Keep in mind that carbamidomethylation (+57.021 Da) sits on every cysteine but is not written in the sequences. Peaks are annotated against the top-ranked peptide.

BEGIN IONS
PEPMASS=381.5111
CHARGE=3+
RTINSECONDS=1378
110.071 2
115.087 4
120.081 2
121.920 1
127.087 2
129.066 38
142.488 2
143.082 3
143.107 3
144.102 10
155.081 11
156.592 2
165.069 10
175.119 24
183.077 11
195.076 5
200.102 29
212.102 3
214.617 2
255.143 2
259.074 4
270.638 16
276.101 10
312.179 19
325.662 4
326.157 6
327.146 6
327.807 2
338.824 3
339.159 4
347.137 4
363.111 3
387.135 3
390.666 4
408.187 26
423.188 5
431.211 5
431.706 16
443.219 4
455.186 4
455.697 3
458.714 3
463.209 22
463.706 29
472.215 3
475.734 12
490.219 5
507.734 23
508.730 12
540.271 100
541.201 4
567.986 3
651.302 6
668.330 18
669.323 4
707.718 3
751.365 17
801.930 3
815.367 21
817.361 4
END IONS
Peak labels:
immonium H: 110.07
internal-AA-CO: 115.09
b2: 129.07
internal-AA: 143.08
y2 2+: 156.59
y1: 175.12
b3: 200.10
y4 2+: 270.64
internal-QM(ox): 276.10
y2: 312.18
y5-NH3 2+: 326.16
y8 3+: 338.82
internal-AQM(ox): 347.14
y6 2+: 408.19
y3: 443.22
y7-NH3 2+: 463.71
y7 2+: 472.22
y8-CH4SO 2+: 475.73
y8 2+: 507.73
y4: 540.27
y5-NH3: 651.30
y5: 668.33
y6-CH4SO: 751.37
y6: 815.37
Putative peptide: GAAQM(ox)QPMHR, probability 99%
Modifications: oxidation on M5
Error: -0.5 ppm
Backbone bonds with an ion: 8 of 9
Taxon: Homo sapiens
Precursor neutral mass: 1141.511 Da
Order not fixed by the main ion series: G1-A2

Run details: The origin of the sample is Homo sapiens. Fragmentation mode: HCD.